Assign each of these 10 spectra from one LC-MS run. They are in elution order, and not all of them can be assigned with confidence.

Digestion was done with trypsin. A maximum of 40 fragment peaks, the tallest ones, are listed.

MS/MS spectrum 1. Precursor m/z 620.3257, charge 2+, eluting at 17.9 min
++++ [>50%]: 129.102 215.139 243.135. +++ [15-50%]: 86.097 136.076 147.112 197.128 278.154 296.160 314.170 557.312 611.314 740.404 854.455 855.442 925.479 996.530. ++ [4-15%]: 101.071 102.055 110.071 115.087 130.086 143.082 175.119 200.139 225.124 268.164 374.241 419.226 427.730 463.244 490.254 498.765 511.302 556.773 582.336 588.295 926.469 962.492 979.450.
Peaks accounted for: {"147.112": "y1", "374.241": "y3", "511.302": "y4", "582.336": "y5", "740.404": "y7", "854.455": "y8", "427.730": "y8 2+", "925.479": "y9", "463.244": "y9 2+", "996.530": "y10", "498.765": "y10 2+", "243.135": "b2", "314.170": "b3", "979.450": "b10", "129.102": "y1-H2O", "130.086": "y1-NH3", "490.254": "y10-NH3 2+", "225.124": "b2-H2O", "296.160": "b3-H2O", "102.055": "a1", "215.139": "a2", "611.314": "precursor-NH3 2+", "115.087": "int. AA-CO", "143.082": "int. AA", "86.097": "immonium L/I", "110.071": "immonium H"}
Possible peptides:
* ELAANGTAHNIK at M+1, 99%
Explained intensity: 76%

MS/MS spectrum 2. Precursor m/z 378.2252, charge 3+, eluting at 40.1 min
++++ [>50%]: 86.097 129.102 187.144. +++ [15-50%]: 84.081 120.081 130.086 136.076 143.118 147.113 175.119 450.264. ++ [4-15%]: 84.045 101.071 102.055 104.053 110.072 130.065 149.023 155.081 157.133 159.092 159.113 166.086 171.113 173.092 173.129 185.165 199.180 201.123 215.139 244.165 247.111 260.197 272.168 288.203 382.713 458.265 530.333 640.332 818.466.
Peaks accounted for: {"147.113": "y1", "260.197": "y2", "187.144": "y3 2+", "818.466": "y8", "215.139": "b2", "129.102": "y1-H2O", "130.086": "y1-NH3", "450.264": "y9-H2O 2+", "640.332": "b7-H2O", "155.081": "int. TA-H2O", "173.092": "int. TA", "173.129": "int. VT-CO", "201.123": "int. VT", "84.081": "immonium K-NH3", "86.097": "immonium L/I"}
Possible peptides:
* TIVTADGTIIK at M+1, 40%
* TIEATDKILK at M+1, 20%
* TLEATDKILK at M+1, 20%
* something unlisted, 20%

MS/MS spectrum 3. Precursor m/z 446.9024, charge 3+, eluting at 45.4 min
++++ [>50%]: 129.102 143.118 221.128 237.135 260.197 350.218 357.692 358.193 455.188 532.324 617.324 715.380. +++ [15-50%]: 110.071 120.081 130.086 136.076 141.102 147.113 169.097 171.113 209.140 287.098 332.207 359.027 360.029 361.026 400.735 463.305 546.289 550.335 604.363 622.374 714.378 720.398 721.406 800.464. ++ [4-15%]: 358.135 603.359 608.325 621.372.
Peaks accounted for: {"147.113": "y1", "800.464": "y7", "400.735": "y7 2+", "129.102": "y1-H2O", "130.086": "y1-NH3", "221.128": "a2", "120.081": "immonium F"}
Possible peptides:
* TFMASPATIDRK at M+1, 60%
* something unlisted, 40%

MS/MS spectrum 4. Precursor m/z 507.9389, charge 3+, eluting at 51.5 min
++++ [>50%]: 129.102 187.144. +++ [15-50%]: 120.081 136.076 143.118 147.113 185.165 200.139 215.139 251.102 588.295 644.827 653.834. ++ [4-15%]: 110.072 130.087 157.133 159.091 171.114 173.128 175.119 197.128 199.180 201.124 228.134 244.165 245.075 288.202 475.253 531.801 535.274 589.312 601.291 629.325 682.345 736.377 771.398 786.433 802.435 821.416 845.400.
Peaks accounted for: {"147.113": "y1", "197.128": "y3 2+", "821.416": "y7", "475.253": "y8 2+", "531.801": "y9 2+", "589.312": "y10 2+", "653.834": "y11 2+", "215.139": "b2", "129.102": "y1-H2O", "130.087": "y1-NH3", "644.827": "y11-H2O 2+", "187.144": "a2", "245.075": "int. ED", "120.081": "immonium F"}
Possible peptides:
* TIEDLKENGQFVK at M+1, 99%
Explained intensity: 50%

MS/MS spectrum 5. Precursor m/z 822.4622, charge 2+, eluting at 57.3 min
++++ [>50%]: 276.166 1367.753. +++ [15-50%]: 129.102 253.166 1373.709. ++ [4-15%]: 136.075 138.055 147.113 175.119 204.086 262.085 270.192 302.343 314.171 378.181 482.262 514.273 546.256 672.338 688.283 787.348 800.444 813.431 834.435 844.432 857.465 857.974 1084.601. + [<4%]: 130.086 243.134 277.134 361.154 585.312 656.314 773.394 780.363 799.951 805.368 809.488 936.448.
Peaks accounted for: {"175.119": "y1", "276.166": "y2", "834.435": "y8", "270.192": "b2", "809.488": "b7", "1367.753": "b13", "253.166": "b2-NH3"}
Possible peptides:
* IRPTLVEGSVVTDTR at M+1, 85%
* something unlisted, 15%
Explained intensity: 46%

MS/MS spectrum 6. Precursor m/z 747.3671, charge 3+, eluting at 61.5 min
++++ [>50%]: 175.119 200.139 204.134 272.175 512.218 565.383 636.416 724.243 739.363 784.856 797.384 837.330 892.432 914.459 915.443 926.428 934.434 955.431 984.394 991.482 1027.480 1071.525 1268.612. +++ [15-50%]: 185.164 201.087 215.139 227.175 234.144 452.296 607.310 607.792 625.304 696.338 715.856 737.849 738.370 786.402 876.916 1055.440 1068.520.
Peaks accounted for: {"234.144": "y2", "512.218": "y4", "625.304": "y5", "696.338": "y6", "797.384": "y7", "926.428": "y8", "1027.480": "y9", "452.296": "b4", "565.383": "b5", "636.416": "b6"}
Possible peptides:
* RVPVIAGTGSNC(cam)TETAIMM(ox)SK at M+1, 65%
* RVPVIAGTGSNC(cam)TETAIM(ox)MSK at M+1, 25%
* RVPVIAGTGSN(deam)C(cam)TETAIMM(ox)SK, 5%

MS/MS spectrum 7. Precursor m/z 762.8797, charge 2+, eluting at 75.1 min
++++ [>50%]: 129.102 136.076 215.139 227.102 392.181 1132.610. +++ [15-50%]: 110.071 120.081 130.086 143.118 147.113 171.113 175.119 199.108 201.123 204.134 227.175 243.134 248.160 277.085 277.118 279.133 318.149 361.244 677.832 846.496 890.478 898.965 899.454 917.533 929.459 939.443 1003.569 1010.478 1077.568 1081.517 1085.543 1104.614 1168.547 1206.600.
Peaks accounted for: {"147.113": "y1", "248.160": "y2", "361.244": "y3", "846.496": "y8", "917.533": "y9", "1077.568": "y10", "1206.600": "y11", "171.113": "b2", "318.149": "b3", "129.102": "y1-H2O", "130.086": "y1-NH3", "143.118": "a2"}
Possible peptides:
* AVM(ox)EC(cam)AGITDVLTK at M+1, 99%
Explained intensity: 28%

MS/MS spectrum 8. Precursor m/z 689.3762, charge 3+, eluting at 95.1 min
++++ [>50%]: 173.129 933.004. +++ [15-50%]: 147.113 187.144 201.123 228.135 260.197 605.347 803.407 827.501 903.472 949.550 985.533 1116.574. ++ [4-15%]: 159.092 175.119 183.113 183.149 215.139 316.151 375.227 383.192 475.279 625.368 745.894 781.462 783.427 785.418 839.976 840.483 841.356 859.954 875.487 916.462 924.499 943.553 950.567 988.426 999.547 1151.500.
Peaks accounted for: {"147.113": "y1", "260.197": "y2", "375.227": "y3", "625.368": "y5", "781.462": "y7", "949.550": "y9", "475.279": "y9 2+", "783.427": "y14 2+", "839.976": "y15 2+", "875.487": "y16 2+", "933.004": "y17 2+", "201.123": "b2", "316.151": "b3", "985.533": "b9", "1116.574": "b10", "903.472": "b17 2+", "924.499": "y17-NH3 2+", "183.113": "b2-H2O", "173.129": "a2", "228.135": "int. AGV", "840.483": "y15 2+ M+1"}
Possible peptides:
* TVDALSRLEMPAGVHIDIK at M+1, 99%
Explained intensity: 67%

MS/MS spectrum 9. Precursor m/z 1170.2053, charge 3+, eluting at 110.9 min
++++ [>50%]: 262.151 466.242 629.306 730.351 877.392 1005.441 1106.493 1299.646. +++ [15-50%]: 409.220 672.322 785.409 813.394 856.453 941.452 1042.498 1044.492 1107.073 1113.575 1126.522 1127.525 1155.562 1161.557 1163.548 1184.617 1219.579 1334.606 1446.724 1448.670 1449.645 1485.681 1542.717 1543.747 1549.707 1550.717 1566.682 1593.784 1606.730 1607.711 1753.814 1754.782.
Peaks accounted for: {"262.151": "y2", "409.220": "y3", "466.242": "y4", "629.306": "y5", "730.351": "y6", "877.392": "y7", "1005.441": "y8", "1106.493": "y9", "1219.579": "y10", "1334.606": "y11", "1448.670": "y12", "1549.707": "y13", "1606.730": "y14", "672.322": "b7", "785.409": "b8", "856.453": "b9", "1113.575": "b11", "1184.617": "b12", "1299.646": "b13", "1446.724": "b14", "1593.784": "b15", "1753.814": "b16", "813.394": "y7-CH4SO", "941.452": "y8-CH4SO", "1042.498": "y9-CH4SO", "1542.717": "y14-CH4SO", "1566.682": "y27-H2O 2+", "1163.548": "precursor-H2O 3+", "1550.717": "y13 M+1"}
Possible peptides:
* AALTADEIAKEADFFC(cam)FGTNDLTQM(ox)TYGFSR at M+2, 80%
* AALTADEIAKEADFFC(cam)FGTN(deam)DLTQM(ox)TYGFSR at M+1, 15%
The 1 Da shift has two readings: isotope or deamidation.

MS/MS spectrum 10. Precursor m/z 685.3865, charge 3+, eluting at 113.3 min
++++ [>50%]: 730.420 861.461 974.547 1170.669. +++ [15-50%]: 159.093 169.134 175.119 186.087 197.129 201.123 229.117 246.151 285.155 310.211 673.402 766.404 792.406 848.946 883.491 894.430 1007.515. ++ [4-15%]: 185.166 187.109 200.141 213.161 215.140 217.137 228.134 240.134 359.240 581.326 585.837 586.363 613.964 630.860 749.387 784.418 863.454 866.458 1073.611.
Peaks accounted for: {"175.119": "y1", "359.240": "y3", "586.363": "y5", "673.402": "y6", "730.420": "y7", "861.461": "y8", "974.547": "y9", "1073.611": "y10", "1170.669": "y11", "585.837": "y11 2+", "186.087": "b2", "285.155": "b3", "784.418": "b8", "883.491": "b9", "766.404": "b8-H2O", "866.458": "b9-NH3", "169.134": "int. VP-CO", "185.166": "int. VL-CO", "197.129": "int. VP", "200.141": "int. NI-CO", "201.123": "int. SI", "213.161": "int. VL", "228.134": "int. NI", "310.211": "int. IVP"}
Possible peptides:
* ANVLEGSIVPVLMGSNILAR at M+1, 99%
Explained intensity: 74%